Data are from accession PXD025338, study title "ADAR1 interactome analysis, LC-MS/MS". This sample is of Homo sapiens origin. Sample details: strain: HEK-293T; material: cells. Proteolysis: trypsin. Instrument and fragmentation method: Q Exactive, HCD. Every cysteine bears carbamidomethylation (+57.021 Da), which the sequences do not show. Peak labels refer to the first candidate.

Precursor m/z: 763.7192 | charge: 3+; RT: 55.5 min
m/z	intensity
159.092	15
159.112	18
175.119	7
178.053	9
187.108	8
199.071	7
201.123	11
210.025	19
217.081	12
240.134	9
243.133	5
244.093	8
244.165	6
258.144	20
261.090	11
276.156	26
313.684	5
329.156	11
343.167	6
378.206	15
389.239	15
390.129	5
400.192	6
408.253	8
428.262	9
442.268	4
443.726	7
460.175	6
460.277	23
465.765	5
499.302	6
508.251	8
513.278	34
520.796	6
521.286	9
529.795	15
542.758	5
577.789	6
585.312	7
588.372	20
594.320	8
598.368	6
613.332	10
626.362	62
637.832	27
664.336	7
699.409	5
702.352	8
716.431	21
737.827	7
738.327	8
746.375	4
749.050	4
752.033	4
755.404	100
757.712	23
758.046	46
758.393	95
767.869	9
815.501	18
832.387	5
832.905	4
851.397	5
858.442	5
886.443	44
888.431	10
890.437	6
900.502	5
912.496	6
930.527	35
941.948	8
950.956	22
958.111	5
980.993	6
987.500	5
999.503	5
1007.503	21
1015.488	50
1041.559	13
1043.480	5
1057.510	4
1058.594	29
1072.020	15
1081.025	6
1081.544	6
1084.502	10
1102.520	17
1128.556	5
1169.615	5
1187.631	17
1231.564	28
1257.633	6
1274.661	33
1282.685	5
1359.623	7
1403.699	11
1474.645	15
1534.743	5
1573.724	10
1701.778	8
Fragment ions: y2 +EK = 276.156, y3 +L = 389.239, y4 +A = 460.277, y5 +K = 588.372, y6 +Q = 716.431, y7 +V = 815.501, y7²⁺ = 408.253, y8 +D = 930.527, y8²⁺ = 465.765, y9 +Q = 1058.594, y9²⁺ = 529.795, y10 +E = 1187.631, y10²⁺ = 594.320, y11 +S = 1274.661, y11²⁺ = 637.832, y12 +E = 1403.699, y12²⁺ = 702.352, y13 +M = 1534.743, y13²⁺ = 767.869, y14²⁺ +E = 832.387, y17²⁺ +ALI = 980.993, b3 +RGD = 329.156, b4 +A = 400.192, b5 +L = 513.278, b6 +I = 626.362, b6²⁺ = 313.684, b7 +E = 755.404, b7²⁺ = 378.206, b8 +M = 886.443, b8²⁺ = 443.726, b9 +E = 1015.488, b9²⁺ = 508.251, b10 +S = 1102.520, b11 +E = 1231.564, b12 +Q = 1359.623, b13 +D = 1474.645, b13²⁺ = 737.827, b14 +V = 1573.724, b15 +Q = 1701.778, b15²⁺ = 851.397, b17²⁺ +KA = 950.956, b18²⁺ +L = 1007.503, b19²⁺ +E = 1072.020, y2-H2O = 258.144, y4-H2O = 442.268, y6-NH3 = 699.409, y9-NH3 = 1041.559, y9-H2O²⁺ = 520.796, y9-NH3²⁺ = 521.286, y10-H2O = 1169.615, y10-H2O²⁺ = 585.312, y11-NH3 = 1257.633, b10-H2O = 1084.502, b10-H2O²⁺ = 542.758, b17-H2O²⁺ = 941.948, a6 = 598.368, prec-H2O³⁺ = 757.712, prec-NH3³⁺ = 758.046, ES-H2O internal = 199.071, ES internal = 217.081, IE internal = 243.133, QD internal = 244.093, EM internal = 261.090, b13²⁺ iso1 = 738.327
Candidate: RGDALIEMESEQDVQKALEK - 99%
Chemical formula: C95H161N27O36S; Calculated monoisotopic mass: 2288.1318 Da; Mass error: +1.7 ppm; Bond coverage: 17 of 19; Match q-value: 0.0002; Observed mass: 2288.136 Da; Order not shown by the fragments: R1-D3